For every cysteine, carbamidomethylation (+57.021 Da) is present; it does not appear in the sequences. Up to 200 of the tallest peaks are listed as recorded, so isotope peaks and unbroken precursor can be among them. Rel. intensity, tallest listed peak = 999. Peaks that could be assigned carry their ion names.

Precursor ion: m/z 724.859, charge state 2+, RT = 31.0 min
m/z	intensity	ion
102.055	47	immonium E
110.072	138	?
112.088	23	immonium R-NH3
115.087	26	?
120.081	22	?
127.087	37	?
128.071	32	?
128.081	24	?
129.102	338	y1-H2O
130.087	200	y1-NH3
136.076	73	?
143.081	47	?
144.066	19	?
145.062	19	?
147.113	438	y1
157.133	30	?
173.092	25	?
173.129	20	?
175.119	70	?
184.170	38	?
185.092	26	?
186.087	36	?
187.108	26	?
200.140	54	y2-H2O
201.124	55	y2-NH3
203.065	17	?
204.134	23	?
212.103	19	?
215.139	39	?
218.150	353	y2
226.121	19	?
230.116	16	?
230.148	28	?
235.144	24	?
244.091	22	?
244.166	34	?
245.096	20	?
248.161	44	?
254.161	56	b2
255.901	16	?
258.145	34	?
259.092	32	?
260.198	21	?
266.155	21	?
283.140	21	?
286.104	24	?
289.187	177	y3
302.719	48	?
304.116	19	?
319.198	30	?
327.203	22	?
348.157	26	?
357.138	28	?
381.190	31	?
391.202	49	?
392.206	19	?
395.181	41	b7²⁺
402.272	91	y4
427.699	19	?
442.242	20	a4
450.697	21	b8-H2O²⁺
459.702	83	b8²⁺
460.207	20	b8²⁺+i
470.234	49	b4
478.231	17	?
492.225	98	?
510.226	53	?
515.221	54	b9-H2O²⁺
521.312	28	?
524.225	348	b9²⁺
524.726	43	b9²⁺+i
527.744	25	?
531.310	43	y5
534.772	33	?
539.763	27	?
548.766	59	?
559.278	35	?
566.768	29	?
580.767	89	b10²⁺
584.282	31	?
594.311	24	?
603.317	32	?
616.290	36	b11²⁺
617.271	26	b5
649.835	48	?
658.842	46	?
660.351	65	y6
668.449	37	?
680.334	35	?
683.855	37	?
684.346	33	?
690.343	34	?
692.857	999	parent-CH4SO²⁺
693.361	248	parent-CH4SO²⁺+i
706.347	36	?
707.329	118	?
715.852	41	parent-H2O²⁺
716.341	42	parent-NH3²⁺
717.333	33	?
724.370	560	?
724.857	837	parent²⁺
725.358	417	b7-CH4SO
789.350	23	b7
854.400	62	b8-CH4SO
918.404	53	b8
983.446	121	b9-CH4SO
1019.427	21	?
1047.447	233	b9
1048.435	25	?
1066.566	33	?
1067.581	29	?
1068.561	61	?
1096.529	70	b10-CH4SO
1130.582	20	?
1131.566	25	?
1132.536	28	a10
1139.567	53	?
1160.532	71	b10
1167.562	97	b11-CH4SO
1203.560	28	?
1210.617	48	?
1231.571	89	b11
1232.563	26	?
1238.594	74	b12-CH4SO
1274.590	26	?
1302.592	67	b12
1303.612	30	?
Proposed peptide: PRSEM(+15.99)TAEELAAK, 99%
Modified residues: oxidation on M5 | Elemental formula: C59H101N17O23S | Bonds covered: 9 of 12 | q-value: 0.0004 | Protein match: Probable small nuclear ribonucleoprotein Sm D2 (snr-4, Q18786) | Position in protein: 7-19 | Precursor neutral mass: 1447.703 Da

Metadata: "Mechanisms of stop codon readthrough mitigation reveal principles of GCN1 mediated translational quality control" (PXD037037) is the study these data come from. The study covers Caenorhabditis elegans and Homo sapiens. Proteins were digested with trypsin. For these measurements the instrument was Q Exactive HF and fragmentation was done by HCD.